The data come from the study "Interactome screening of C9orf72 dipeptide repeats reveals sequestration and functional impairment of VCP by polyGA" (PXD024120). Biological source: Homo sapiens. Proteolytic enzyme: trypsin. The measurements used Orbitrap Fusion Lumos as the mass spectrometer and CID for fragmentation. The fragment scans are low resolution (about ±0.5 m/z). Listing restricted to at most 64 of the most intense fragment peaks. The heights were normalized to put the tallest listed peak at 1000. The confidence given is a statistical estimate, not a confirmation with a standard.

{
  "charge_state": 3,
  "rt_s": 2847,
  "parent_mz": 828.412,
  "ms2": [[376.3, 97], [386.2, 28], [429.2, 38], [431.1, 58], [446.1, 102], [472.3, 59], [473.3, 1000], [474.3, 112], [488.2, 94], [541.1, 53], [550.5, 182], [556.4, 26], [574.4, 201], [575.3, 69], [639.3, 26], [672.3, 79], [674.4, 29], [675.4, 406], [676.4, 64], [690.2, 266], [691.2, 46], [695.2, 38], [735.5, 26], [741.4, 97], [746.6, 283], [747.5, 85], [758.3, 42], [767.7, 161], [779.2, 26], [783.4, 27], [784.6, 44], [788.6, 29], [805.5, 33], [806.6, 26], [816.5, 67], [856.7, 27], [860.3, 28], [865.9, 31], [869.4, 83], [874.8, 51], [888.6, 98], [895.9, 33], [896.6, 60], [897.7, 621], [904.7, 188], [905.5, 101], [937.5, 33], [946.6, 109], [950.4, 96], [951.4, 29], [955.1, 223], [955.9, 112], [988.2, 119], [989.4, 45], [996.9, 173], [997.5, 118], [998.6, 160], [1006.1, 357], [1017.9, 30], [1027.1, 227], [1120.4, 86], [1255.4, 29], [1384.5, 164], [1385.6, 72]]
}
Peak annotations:
376.3 y1
431.1 b3
473.3 y2
474.3 y2 M+1
488.2 b4
550.5 y8(2+)
556.4 y3-H2O
574.4 y3
575.3 b5
672.3 b6-H2O
675.4 y4
676.4 y4 M+1
690.2 b6
691.2 b6 M+1
741.4 b13(2+)
767.7 y12(2+)
805.5 b14(2+)
869.4 b15(2+)
888.6 y14-H2O(2+)
895.9 b16-H2O(2+)
897.7 y14(2+)
904.7 b16(2+)
950.4 b8
951.4 b8 M+1
955.1 y15(2+)
955.9 b17(2+)
996.9 b18-H2O(2+)
998.6 y16(2+)
1006.1 b18(2+)
1027.1 y17(2+)
1120.4 y18(2+)
1384.5 b12
1385.6 b12 M+1
Leading candidate: MLWGSDPYPHAEPQQATTPK[+229.1629]
Est. probability: 99%
Elemental formula: C109[13C]4H168N27[15N]O33S | Matched intensity: 76% | Protein: Protein PRRC2C (PRRC2C, Q9Y520) | Residues: 805-824 | Taxon: Homo sapiens | Neutral mass: 2482.214 Da